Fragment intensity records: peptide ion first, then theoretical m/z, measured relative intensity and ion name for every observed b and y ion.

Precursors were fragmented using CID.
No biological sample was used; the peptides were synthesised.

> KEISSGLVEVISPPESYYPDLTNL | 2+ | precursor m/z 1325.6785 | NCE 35
1408.663 (100) y12
1242.694 (89) b12
1155.662 (65) b11
1495.695 (53) y13
1042.578 (19) b10
672.356 (18) y6
1979.001 (17) b18
835.420 (10) y7
1608.779 (10) y14
943.509 (9) b9
814.467 (8) b8
1815.938 (7) b17
1565.842 (5) b15
1260.131 (4) b23²⁺
1707.848 (4) y15
1836.890 (3) y16
1085.515 (3) y9
715.398 (3) b7
1311.610 (3) y11
1652.874 (3) b16
998.483 (2) y8
1214.558 (2) y10
1935.959 (1) y17
1339.747 (1) b13
1203.110 (1) b22²⁺
1096.044 (1) b20²⁺
1038.530 (1) b19²⁺
670.377 (1) b13²⁺
458.261 (1) b4
545.293 (1) b5
602.314 (1) b6
990.004 (1) b18²⁺
460.277 (1) y4
908.472 (1) b17²⁺
1436.800 (1) b14
575.304 (1) y5
783.425 (1) b15²⁺
371.229 (1) b3

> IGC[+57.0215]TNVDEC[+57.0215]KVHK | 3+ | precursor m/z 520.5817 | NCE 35
723.827 (100) y12²⁺
695.316 (58) y11²⁺
615.301 (14) y10²⁺
458.221 (13) y7²⁺
707.316 (7) b12²⁺
331.143 (4) b3
564.777 (3) y9²⁺
171.113 (3) b2
400.708 (2) y6²⁺
760.329 (2) b7
511.335 (2) y4
383.240 (2) y3
336.187 (1) y5²⁺
507.755 (1) y8²⁺
800.408 (1) y6
915.435 (1) y7
671.366 (1) y5
546.234 (1) b5
432.191 (1) b4
645.302 (1) b6
889.372 (1) b8
284.172 (1) y2
638.787 (1) b11²⁺
1276.566 (1) b11
1014.504 (1) y8
589.252 (1) b10²⁺
1049.403 (1) b9
1128.547 (1) y9
256.171 (1) y4²⁺
147.113 (1) y1
1177.498 (1) b10

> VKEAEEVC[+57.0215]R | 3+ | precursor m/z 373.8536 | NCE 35
335.150 (100) y2
434.218 (69) y3
510.743 (38) y8²⁺
563.261 (35) y4
279.150 (34) b5²⁺
686.336 (25) b6
217.613 (22) y3²⁺
557.293 (16) b5
357.213 (13) b3
175.119 (13) y1
428.250 (9) b4
228.171 (8) b2
282.134 (7) y4²⁺
393.206 (6) b7²⁺
168.078 (3) y2²⁺
473.221 (2) b8²⁺
214.629 (1) b4²⁺
785.404 (1) b7
179.110 (1) b3²⁺
382.174 (1) y6²⁺
692.303 (1) y5

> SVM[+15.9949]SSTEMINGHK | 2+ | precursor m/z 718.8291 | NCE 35
625.779 (100) y11²⁺
1103.515 (38) y10
929.451 (33) y8
828.403 (21) y7
699.361 (20) y6
455.236 (16) y4
1016.483 (15) y9
568.320 (12) y5
1250.550 (8) y11
1290.545 (6) b12
334.143 (6) b3
675.313 (6) y12²⁺
982.422 (5) b9
341.193 (5) y3
552.261 (4) y10²⁺
869.338 (4) b8
508.207 (2) b5
508.745 (2) y9²⁺
609.255 (2) b6
1096.465 (2) b10
645.776 (2) b12²⁺
421.175 (2) b4
738.297 (1) b7
1153.486 (1) b11
284.172 (1) y2
465.229 (1) y8²⁺
350.184 (1) y6²⁺

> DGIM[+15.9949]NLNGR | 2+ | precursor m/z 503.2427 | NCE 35
720.346 (100) y6
346.183 (93) y3
573.310 (75) y5
417.219 (31) y7²⁺
360.677 (29) y6²⁺
433.175 (28) b4
459.267 (26) y4
232.140 (25) y2
286.140 (21) b3
660.302 (20) b6
445.729 (9) y8²⁺
774.345 (6) b7
547.218 (6) b5
175.119 (3) y1
287.159 (2) y5²⁺
831.367 (2) b8
173.056 (1) b2
833.430 (1) y7
230.137 (1) y4²⁺
890.451 (1) y8

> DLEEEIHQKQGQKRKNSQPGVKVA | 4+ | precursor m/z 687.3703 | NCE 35
797.107 (100) y21³⁺
777.732 (72) b20³⁺
726.373 (54) b18³⁺
656.396 (38) y12²⁺
570.361 (33) y6
1089.057 (21) b18²⁺
812.966 (20) y15²⁺
616.246 (20) b5
616.662 (20) b15³⁺
1215.628 (18) b21²⁺
592.349 (17) y11²⁺
748.936 (17) y14²⁺
711.078 (16) y19³⁺
729.330 (15) b6
654.315 (14) b11²⁺
877.013 (14) y16²⁺
627.697 (14) y17³⁺
718.344 (13) b12²⁺
229.118 (13) b2
866.389 (13) b7
758.724 (13) b19³⁺
782.392 (8) b13²⁺
358.161 (8) b3
720.426 (8) y13²⁺
317.218 (7) y3
542.313 (7) y15³⁺
886.475 (7) b23³⁺
785.452 (7) y8
941.042 (6) y17²⁺
877.816 (6) y23³⁺
487.203 (6) b4
1122.543 (6) b9
994.448 (5) b8
1009.572 (5) y18²⁺
924.490 (4) b15²⁺
499.627 (4) y14³⁺
899.495 (4) y9
285.684 (4) y6²⁺
1166.094 (4) b20²⁺
561.775 (3) b9²⁺
981.511 (3) b16²⁺
1027.589 (3) y10
860.442 (3) b14²⁺
473.308 (2) y5
698.420 (2) y7
416.287 (2) y4
514.298 (2) y10²⁺
1130.635 (1) y20²⁺
1066.114 (1) y19²⁺
450.251 (1) y9²⁺
437.933 (1) y12³⁺
417.539 (1) b10³⁺
395.235 (1) y11³⁺
497.727 (1) b8²⁺
1137.583 (1) b19²⁺
436.546 (1) b11³⁺
480.620 (1) y13³⁺
1183.691 (1) y11
393.229 (1) y8²⁺
1250.601 (1) b10
343.201 (1) y10³⁺
237.158 (1) y5²⁺
1311.786 (1) y12
1307.623 (1) b11
683.687 (1) b17³⁺
1279.675 (1) b22²⁺

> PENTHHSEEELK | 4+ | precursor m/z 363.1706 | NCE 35
354.481 (100) b9³⁺
311.467 (21) b8³⁺
466.696 (17) b8²⁺
531.218 (13) b9²⁺
260.197 (12) y2
518.282 (12) y4
397.495 (9) b10³⁺
435.190 (9) b11³⁺
389.239 (7) y3
402.175 (7) b7²⁺
595.739 (6) b10²⁺
147.113 (5) y1
579.252 (5) b5
341.146 (4) b3
436.211 (4) y7²⁺
336.830 (3) y8³⁺
504.741 (3) y8²⁺
451.541 (2) y11³⁺
227.103 (2) b2
367.682 (2) y6²⁺
268.453 (2) b7³⁺
290.130 (2) b5²⁺
370.512 (2) y9³⁺
291.143 (1) y7³⁺
324.166 (1) y5²⁺
195.123 (1) y3²⁺
647.325 (1) y5
239.442 (1) b6³⁺
716.311 (1) b6
612.286 (1) y10²⁺
734.357 (1) y6
358.659 (1) b6²⁺
803.343 (1) b7
555.265 (1) y9²⁺
871.416 (1) y7
676.807 (1) y11²⁺
1061.428 (1) b9
652.281 (1) b11²⁺

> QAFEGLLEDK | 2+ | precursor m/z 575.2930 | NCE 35
674.372 (100) y6
504.266 (86) y4
391.182 (36) y3
803.415 (35) y7
475.745 (31) y8²⁺
476.214 (31) b4
950.483 (31) y8
262.140 (22) y2
617.350 (12) y5
347.171 (6) b3
888.446 (5) b8
200.103 (5) b2
1021.520 (3) y9
759.404 (3) b7
1003.473 (3) b9
646.320 (2) b6
402.211 (1) y7²⁺
511.264 (1) y9²⁺
533.235 (1) b5
309.179 (1) y5²⁺

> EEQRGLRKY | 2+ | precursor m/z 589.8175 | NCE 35
499.281 (100) b8²⁺
460.775 (79) y7²⁺
525.296 (28) y8²⁺
435.233 (17) b7²⁺
636.383 (9) y5
310.176 (6) y2
543.252 (6) b4
466.277 (3) y3
869.459 (2) b7
387.151 (1) b3
600.274 (1) b5
182.081 (1) y1
713.358 (1) b6
396.746 (1) y6²⁺
792.484 (1) y6

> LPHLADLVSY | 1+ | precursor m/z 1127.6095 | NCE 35
859.504 (100) b8
917.473 (95) y8
946.536 (40) b9
760.435 (36) b7
647.351 (17) b6
532.324 (7) b5
461.287 (3) b4
1014.525 (3) y9
348.203 (2) b3
780.414 (2) y7
667.330 (2) y6
481.266 (1) y4
368.182 (1) y3

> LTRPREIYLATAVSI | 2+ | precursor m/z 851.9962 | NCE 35
795.454 (100) y14²⁺
693.399 (43) b12²⁺
786.449 (34) b14²⁺
742.933 (30) b13²⁺
624.394 (19) b5
607.356 (11) b10²⁺
657.880 (10) b11²⁺
1332.752 (9) y12
744.930 (9) y13²⁺
753.437 (6) b6
371.240 (6) b3
618.353 (4) y11²⁺
666.880 (3) y12²⁺
837.472 (3) y8
515.296 (3) b8²⁺
1029.584 (3) b8
561.324 (3) y6
674.408 (3) y7
468.293 (2) b4
1314.753 (2) b11
433.764 (1) b7²⁺
1213.705 (1) b10
1385.790 (1) b12
950.556 (1) y9
866.521 (1) b7
1484.858 (1) b13
490.287 (1) y5
1079.598 (1) y10
1235.699 (1) y11

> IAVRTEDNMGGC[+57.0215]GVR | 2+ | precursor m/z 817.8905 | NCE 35
785.415 (100) b7
850.366 (84) y8
670.388 (13) b6
1195.483 (11) y11
965.393 (10) y9
605.282 (8) y6
736.323 (6) y7
440.298 (5) b4
1030.499 (5) b9
761.348 (4) y14²⁺
1460.662 (4) b14
1094.435 (4) y10
676.296 (3) y12²⁺
730.835 (3) b14²⁺
681.300 (3) b13²⁺
548.261 (3) y5
1144.542 (2) b11
572.774 (2) b11²⁺
1304.572 (2) b12
899.458 (2) b8
331.209 (2) y3
1087.520 (2) b10
541.346 (2) b5
1361.594 (2) b13
483.200 (2) y9²⁺
491.239 (2) y4
544.264 (2) b10²⁺
393.211 (1) b7²⁺
598.245 (1) y11²⁺
450.233 (1) b8²⁺
284.197 (1) b3
368.665 (1) y7²⁺
274.187 (1) y2
1450.653 (1) y13